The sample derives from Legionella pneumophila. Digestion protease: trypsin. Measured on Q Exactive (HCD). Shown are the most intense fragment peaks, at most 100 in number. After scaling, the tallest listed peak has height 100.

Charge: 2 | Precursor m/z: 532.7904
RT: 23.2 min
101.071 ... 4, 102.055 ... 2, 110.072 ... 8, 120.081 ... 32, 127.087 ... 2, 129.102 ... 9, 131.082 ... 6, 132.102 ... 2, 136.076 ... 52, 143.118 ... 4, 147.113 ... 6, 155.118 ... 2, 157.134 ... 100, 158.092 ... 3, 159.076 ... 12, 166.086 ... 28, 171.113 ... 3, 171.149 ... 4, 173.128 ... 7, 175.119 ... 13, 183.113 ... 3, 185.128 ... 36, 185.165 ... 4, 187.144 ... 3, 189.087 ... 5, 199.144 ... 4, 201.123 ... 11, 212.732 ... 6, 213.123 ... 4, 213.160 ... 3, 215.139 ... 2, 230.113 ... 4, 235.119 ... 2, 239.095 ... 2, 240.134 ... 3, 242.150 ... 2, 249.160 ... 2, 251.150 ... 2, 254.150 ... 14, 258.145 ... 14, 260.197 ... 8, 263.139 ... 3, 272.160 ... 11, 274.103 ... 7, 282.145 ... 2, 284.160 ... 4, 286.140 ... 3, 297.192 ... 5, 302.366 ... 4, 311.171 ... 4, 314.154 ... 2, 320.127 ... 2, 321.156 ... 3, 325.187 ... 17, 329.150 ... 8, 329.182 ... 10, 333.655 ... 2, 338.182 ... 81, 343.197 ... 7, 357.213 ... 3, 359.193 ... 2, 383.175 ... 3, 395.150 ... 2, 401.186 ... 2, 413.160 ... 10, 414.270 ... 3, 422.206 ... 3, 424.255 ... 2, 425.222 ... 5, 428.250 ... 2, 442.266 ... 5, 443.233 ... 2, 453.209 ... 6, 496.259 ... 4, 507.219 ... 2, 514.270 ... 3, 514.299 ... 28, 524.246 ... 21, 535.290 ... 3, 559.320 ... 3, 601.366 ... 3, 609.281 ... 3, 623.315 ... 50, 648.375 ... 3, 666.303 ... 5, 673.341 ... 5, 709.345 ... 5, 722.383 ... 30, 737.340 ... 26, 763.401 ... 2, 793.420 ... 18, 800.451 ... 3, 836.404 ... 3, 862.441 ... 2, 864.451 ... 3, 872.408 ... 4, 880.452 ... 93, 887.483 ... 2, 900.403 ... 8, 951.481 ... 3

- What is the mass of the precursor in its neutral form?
  First m/z − 1.00728, then × 2: 1063.566 Da.

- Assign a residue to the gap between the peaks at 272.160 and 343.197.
  They sit 71.037 apart, and that matches alanine (A) (residue mass 71.037).

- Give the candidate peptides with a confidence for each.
  AISAVVADYR [confident]

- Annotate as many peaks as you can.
  internal SA-CO (131.082), imm(Y) (136.076), internal AV-CO (143.118), a2 (157.134), y1-NH3 (158.092), internal SA (159.076), internal AV (171.113), internal VV-CO (171.149), internal IS-CO (173.128), y1 (175.119), internal IS-H2O (183.113), b2 (185.128), internal VV (199.144), internal IS (201.123), internal SAV-H2O (240.134), b3-H2O (254.150), internal SAV (258.145), b3 (272.160), internal VAD (286.140), y2-NH3 (321.156), b4-H2O (325.187), y2 (338.182), b4 (343.197), internal SAVV (357.213), a5 (414.270), b5-H2O (424.255), b5 (442.266), y3 (453.209), y4-NH3 (507.219), y4 (524.246), y5 (623.315), y6 (722.383), y7 (793.420), y8-H2O (862.441), y8 (880.452)

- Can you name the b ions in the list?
  b2, b3, b4 and b5.

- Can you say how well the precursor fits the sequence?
  From the calculated m/z, 532.7904, an error of 0.0 ppm follows.